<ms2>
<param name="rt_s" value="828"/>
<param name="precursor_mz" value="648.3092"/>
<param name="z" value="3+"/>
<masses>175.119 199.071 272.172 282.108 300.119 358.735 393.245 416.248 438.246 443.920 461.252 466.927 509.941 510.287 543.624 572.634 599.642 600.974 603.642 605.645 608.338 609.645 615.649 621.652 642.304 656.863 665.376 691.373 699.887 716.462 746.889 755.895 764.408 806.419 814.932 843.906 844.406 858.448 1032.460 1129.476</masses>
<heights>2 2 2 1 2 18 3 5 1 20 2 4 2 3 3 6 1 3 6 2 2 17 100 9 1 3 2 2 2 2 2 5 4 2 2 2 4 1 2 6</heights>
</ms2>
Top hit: (+42.01)-SSTES(+79.97)PGRTSDK(+229.16)SPR - confident
Chemical formula: C72[13C]4H129N23[15N]O33P; Calculated monoisotopic mass: 1941.8996 Da; Precursor mass error: +3.2 ppm; Intensity explained: 62%; Backbone bonds with an ion: 6 of 14
Peak annotations: 175.119 -> y1, 199.071 -> b2-18, 272.172 -> y2, 300.119 -> b3-18, 358.735 -> y4(2+), 416.248 -> y5(2+), 510.287 -> y7(2+), 608.338 -> y9-17(2+), 615.649 -> precursor-98(3+), 642.304 -> precursor-18(3+), 656.863 -> y10-17(2+), 665.376 -> y10(2+), 699.887 -> y11-98(2+), 716.462 -> y4, 764.408 -> y12-98(2+), 814.932 -> y13-98(2+), 858.448 -> y14-98(2+), 1129.476 -> b11-98

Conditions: Sample: Mus musculus. Conditions of this sample: strain: C57BL/6J; material: quadriceps muscle; extract: TiO2 phosphopeptide enrichment (acetyl-lysine flow-through); sex: male; mixed groups: young, aged, aged + Corylin, pooled reference. Proteins were proteolysed with trypsin. What were the spectra measured on? Orbitrap Fusion Lumos.